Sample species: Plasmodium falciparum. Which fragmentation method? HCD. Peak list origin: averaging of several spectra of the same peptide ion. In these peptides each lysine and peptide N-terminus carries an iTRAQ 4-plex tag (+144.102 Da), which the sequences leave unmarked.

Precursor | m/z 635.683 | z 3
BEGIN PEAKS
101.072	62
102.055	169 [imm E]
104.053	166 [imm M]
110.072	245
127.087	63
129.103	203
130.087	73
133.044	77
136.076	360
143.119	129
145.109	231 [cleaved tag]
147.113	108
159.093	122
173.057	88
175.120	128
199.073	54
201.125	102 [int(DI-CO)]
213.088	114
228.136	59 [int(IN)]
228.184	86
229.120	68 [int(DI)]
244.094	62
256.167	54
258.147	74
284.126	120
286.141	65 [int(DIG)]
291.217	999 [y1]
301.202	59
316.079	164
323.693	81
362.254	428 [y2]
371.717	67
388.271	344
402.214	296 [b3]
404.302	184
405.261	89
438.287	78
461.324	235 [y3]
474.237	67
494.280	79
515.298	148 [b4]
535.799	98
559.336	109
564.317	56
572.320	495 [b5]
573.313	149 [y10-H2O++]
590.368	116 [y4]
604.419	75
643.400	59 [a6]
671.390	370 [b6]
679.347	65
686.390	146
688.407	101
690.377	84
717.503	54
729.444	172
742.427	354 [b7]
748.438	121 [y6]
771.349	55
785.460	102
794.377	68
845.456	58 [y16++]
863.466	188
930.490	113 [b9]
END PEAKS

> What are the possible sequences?
AADIGVAMGINGTEVAK
ID confidence: near certain, 99%

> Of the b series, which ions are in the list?
b3, b4, b5, b6, b7 and b9.